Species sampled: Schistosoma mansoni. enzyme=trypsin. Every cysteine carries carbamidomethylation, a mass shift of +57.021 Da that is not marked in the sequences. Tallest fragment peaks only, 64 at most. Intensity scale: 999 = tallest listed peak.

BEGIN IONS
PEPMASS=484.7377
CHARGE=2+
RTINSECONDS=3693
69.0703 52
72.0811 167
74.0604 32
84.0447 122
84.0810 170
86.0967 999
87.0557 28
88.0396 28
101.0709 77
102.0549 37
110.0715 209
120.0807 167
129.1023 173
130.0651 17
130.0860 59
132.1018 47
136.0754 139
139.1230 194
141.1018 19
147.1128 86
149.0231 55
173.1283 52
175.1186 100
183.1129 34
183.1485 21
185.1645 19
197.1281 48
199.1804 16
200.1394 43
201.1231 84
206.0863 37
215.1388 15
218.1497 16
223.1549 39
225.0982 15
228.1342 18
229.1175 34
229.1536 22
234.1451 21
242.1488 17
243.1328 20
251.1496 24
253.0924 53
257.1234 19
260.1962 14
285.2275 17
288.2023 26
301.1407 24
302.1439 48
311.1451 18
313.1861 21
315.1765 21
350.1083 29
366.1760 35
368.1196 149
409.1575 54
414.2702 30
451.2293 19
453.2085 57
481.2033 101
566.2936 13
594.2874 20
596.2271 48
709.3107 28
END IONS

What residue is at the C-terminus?
Leucine or isoleucine, L/I.

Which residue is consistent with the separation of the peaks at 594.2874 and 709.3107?
The spacing comes out at 115.0233. That corresponds to aspartate (D), residue mass 115.0269.

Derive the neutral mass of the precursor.
967.461 Da, where the mass equals 2 times (m/z − 1.00728).

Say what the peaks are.
132.1018 → y1 +I
229.1175 → b2 +ID
481.2033 → b4 +DH
594.2874 → b5 +I
709.3107 → b6 +D
242.1488 → y2-H2O
243.1328 → y2-NH3
201.1231 → a2
453.2085 → a4
566.2936 → a5
366.1760 → int(DHI)
368.1196 → int(DDH)
84.0447 → Imm-Q-NH3
86.0967 → Imm-L/I
88.0396 → Imm-D
101.0709 → Imm-Q
110.0715 → Imm-H

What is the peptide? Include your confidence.
1. IDDHIDQI: secure, 98%

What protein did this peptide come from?
Rab GTPase domain-containing protein (A0A3Q0KDD7), residues 389 to 396.

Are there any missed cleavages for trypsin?
No, none.